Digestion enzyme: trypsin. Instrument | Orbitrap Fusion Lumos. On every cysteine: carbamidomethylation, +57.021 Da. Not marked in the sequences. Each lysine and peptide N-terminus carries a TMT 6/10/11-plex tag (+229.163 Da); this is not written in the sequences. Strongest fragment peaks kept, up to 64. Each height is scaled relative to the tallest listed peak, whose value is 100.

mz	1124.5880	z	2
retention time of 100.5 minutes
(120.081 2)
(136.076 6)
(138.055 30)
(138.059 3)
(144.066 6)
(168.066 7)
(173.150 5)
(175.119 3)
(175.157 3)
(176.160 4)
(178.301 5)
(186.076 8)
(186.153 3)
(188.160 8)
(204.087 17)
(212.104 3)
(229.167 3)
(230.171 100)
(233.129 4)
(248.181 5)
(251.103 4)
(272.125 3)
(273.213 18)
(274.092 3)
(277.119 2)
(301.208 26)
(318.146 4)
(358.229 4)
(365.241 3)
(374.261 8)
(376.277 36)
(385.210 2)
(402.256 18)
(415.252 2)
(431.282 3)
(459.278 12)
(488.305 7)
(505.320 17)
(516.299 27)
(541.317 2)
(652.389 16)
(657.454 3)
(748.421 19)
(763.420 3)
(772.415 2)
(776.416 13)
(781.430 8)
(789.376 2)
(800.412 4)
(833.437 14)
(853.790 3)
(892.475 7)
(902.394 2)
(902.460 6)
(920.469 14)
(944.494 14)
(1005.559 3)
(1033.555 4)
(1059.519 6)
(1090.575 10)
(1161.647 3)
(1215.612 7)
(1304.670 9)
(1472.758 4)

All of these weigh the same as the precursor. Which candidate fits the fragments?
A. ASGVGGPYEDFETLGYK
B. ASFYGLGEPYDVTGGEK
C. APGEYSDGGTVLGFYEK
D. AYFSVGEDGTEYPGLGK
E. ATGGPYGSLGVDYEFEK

Choice E (ATGGPYGSLGVDYEFEK).

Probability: 0.99
Peak assignments:
120.08 → Imm-F
136.08 → Imm-Y
212.10 → GGP internal
230.17 → whole tag
272.13 → GVD internal
273.21 → a1
277.12 → EF internal
301.21 → b1
318.15 → GPY internal
374.26 → a2
376.28 → y1
385.21 → LGVD internal
402.26 → b2
431.28 → a3
459.28 → b3
488.31 → a4
505.32 → y2
516.30 → b4
652.39 → y3
748.42 → a6
763.42 → y4-H2O
776.42 → b6
781.43 → y4
833.44 → b7
892.48 → a8
902.46 → b8-H2O
920.47 → b8
944.49 → y5
1005.56 → a9
1033.56 → b9
1059.52 → y6
1090.58 → b10
1215.61 → y8
1304.67 → b12
1472.76 → y11